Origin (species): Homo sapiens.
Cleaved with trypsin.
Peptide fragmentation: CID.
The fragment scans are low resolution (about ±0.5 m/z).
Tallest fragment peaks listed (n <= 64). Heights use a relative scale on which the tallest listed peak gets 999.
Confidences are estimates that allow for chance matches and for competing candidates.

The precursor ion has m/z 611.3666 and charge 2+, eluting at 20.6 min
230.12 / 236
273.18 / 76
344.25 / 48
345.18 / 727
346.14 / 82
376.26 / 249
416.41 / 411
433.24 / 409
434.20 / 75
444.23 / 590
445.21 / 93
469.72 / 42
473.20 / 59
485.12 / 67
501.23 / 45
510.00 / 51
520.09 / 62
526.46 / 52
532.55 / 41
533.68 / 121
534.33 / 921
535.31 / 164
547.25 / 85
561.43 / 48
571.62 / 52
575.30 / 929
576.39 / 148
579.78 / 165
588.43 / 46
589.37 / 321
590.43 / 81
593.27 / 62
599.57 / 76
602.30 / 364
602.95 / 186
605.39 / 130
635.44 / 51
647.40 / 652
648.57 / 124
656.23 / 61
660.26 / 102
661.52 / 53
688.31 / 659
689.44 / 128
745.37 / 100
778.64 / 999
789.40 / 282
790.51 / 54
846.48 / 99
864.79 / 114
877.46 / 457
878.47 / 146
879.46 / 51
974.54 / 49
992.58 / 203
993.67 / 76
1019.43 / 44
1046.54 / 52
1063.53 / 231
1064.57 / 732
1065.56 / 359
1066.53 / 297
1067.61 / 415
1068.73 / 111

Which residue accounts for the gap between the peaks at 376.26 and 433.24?
The difference is 56.98, which corresponds to glycine (G), residue mass 57.02.

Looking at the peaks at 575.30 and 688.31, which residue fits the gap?
Delta = 113.01; match: leucine or isoleucine (L/I) (residue mass 113.08).

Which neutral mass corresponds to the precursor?
The neutral mass is 1220.719 Da, from (m/z − 1.00728) × 2.

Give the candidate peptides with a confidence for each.
#1 [TMT6plex]-DVMITGK[TMT6plex]: 0.99

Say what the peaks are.
y5 (778.64), b3 (575.30), y3 (534.33), b1 (345.18), b4 (688.31), y4 (647.40), b2 (444.23), y6 (877.46), y2 (433.24), parent-18^2 (602.30), b5 (789.40), y1 (376.26), y3 iso1 (535.31), b3 iso1 (576.39), y6 iso1 (878.47), b4 iso1 (689.44), y4 iso1 (648.57), b6 (846.48), b2 iso1 (445.21), a3 (547.25), y2 iso1 (434.20), b5 iso1 (790.51)

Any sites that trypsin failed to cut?
None.

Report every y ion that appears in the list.
y1, y2, y3, y4, y5 and y6.

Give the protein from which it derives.
Plexin-B2 (PLXNB2, O15031), residues 1295 to 1301.

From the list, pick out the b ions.
b1, b2, b3, b4, b5 and b6.